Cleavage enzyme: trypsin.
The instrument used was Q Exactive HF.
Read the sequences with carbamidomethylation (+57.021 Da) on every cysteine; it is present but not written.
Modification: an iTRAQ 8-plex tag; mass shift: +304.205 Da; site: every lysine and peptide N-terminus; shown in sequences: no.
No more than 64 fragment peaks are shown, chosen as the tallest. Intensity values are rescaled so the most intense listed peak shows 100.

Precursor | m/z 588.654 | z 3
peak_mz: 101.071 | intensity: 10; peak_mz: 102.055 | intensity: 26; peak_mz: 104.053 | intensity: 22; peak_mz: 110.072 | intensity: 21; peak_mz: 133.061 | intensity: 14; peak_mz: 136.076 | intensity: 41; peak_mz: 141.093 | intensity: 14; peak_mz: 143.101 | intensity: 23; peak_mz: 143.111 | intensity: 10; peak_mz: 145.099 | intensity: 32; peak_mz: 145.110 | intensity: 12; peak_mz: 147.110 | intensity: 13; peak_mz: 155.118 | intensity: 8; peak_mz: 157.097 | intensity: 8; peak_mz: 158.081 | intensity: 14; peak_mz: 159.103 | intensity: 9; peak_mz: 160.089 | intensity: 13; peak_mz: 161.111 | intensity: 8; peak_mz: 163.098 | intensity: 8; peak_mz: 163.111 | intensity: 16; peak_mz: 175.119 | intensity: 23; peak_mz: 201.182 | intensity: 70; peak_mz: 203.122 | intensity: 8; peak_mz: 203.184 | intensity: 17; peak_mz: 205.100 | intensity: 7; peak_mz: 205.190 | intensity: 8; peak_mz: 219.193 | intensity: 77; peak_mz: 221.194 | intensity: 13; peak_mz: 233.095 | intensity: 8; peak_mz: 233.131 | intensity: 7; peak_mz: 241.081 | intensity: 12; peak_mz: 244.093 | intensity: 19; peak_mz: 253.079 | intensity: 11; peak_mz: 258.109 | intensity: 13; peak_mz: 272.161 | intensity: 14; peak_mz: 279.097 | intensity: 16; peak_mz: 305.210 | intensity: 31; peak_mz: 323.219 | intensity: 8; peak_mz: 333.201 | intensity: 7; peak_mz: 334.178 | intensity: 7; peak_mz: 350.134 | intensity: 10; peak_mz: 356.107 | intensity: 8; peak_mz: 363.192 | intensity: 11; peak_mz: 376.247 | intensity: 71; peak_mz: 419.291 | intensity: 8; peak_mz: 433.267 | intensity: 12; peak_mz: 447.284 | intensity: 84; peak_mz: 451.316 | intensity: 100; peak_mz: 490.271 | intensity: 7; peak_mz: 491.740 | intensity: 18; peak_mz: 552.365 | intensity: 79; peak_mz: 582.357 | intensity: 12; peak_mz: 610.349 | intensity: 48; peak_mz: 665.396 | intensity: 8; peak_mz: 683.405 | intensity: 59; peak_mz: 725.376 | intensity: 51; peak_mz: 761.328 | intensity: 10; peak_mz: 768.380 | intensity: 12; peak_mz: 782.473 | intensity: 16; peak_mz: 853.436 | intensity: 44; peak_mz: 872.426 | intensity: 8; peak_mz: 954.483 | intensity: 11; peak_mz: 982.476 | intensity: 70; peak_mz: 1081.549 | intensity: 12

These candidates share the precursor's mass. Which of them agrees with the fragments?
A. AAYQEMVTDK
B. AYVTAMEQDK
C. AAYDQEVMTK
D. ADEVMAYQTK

Pick C, AAYDQEVMTK. Matched ions (b and y): 4 for A, 3 for B, 11 for C and 3 for D.

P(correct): 0.99
Explained peaks: y1 (451.316); b2 (447.284); y2 (552.365); b1 (376.247); b6 (982.476); y3 (683.405); b4 (725.376); b3 (610.349); b5 (853.436); immonium Y (136.076); tag ion (305.210); immonium E (102.055); immonium M (104.053); int DQ (244.093); int YD (279.097); y4 (782.473); int QE (258.109); b7 (1081.549); a3 (582.357); a6 (954.483); int AYD (350.134); immonium Q (101.071); y3-H2O (665.396); int MT (233.095); a2 (419.291); int MT-CO (205.100); y3-H2O^2 (333.201)